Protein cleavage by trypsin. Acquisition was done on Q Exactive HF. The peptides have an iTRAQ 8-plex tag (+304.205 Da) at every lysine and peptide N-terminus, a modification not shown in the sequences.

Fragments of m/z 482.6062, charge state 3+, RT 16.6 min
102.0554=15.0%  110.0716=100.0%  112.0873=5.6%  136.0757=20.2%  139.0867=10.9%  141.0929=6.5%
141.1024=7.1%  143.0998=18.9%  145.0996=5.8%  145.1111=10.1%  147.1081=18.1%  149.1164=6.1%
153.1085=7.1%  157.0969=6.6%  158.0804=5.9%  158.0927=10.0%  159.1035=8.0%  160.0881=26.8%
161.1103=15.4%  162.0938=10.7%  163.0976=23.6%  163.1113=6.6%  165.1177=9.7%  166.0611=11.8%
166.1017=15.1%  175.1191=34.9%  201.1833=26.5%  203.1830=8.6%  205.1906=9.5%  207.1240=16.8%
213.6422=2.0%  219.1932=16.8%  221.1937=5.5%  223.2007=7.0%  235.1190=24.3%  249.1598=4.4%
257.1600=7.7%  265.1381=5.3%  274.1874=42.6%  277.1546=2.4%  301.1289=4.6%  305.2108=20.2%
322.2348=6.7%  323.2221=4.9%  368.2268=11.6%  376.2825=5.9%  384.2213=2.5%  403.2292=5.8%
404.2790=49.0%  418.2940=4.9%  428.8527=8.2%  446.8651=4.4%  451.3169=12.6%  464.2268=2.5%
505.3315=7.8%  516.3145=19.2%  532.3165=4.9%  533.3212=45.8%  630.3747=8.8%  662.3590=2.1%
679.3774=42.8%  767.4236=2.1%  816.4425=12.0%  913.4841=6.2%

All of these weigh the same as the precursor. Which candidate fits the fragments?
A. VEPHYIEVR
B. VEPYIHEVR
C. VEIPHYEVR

Result: A, VEPHYIEVR.

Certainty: 99%
Peaks accounted for:
175.1191 y1
274.1874 y2
403.2292 y3
516.3145 y4
679.3774 y5
816.4425 y6
913.4841 y7
404.2790 b1
533.3212 b2
630.3747 b3
384.2213 b4²⁺
158.0927 y1-NH3
257.1600 y2-NH3
662.3590 y5-NH3
376.2825 a1
505.3315 a2
207.1240 PH-CO internal
235.1190 PH internal
249.1598 YI-CO internal
277.1546 YI internal
301.1289 HY internal
102.0554 imm. E
110.0716 imm. H
112.0873 imm. R-NH3
136.0757 imm. Y
305.2108 intact tag